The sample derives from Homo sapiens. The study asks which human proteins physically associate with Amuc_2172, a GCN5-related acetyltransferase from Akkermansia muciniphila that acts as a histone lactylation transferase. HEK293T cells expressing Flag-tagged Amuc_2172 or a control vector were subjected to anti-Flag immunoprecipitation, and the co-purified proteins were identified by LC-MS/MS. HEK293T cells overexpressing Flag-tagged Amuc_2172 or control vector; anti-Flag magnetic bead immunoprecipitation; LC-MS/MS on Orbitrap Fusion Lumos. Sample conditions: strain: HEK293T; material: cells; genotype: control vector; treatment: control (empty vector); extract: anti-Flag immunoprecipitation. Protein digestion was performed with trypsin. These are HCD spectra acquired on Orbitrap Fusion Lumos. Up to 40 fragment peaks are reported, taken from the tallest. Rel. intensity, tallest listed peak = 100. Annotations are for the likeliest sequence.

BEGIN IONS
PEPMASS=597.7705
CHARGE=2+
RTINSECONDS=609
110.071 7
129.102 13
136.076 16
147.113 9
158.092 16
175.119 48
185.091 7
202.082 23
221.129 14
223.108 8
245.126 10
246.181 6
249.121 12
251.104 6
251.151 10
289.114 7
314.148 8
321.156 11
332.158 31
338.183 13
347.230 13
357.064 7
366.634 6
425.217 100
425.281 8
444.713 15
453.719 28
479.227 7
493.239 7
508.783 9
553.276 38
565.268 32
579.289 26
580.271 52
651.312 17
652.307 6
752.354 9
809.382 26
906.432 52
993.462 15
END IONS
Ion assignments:
| m/z | ion |
|---|---|
| 175.119 | y1 |
| 493.239 | y5 |
| 580.271 | y6 |
| 651.312 | y7 |
| 752.354 | y8 |
| 809.382 | y9 |
| 906.432 | y10 |
| 453.719 | y10++ |
| 993.462 | y11 |
| 202.082 | b2 |
| 289.114 | b3 |
| 158.092 | y1-NH3 |
| 245.126 | y2-NH3 |
| 332.158 | y3-NH3 |
| 444.713 | y10-H2O++ |
| 185.091 | int(SP) |
Peptide call: SNSPGTASSGSSR
Est. probability: 0.99
PTMs: none; Intensity explained: 48%; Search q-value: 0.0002; Protein match: Zinc finger C2HC domain-containing protein 1A (ZC2HC1A, Q96GY0); Residues: 177-189; Organism: Homo sapiens; Neutral mass: 1193.526 Da